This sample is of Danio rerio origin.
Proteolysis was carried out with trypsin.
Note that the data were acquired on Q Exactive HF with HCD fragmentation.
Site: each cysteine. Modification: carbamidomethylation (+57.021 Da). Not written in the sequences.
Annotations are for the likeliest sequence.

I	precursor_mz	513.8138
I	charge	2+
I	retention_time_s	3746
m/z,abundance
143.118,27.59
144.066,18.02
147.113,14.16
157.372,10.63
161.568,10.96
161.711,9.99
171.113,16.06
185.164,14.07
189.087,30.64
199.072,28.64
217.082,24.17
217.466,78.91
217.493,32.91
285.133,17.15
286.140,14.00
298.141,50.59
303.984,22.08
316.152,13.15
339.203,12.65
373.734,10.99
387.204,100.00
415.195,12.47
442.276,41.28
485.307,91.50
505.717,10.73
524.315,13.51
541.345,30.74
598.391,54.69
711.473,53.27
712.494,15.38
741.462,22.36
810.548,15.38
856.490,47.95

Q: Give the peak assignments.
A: 147.11 (y1+); 485.31 (y4+); 598.39 (y5+); 711.47 (y6+); 810.55 (y7+); 217.08 (b2+); 316.15 (b3+); 199.07 (b2-H2O+); 298.14 (b3-H2O+); 189.09 (a2+); 339.20 (internal PIQ)

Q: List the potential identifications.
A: DTVILPIQK
Confidence: 0.99
Other candidates: none close
Probable second peptide in the scan: AVDSLVPIGR, charge 2, m/z 513.80; its peaks: 171.11 (b2+); 286.14 (b3+); 442.28 (y4+); 541.35 (y5+); 741.46 (y7+); 856.49 (y8+)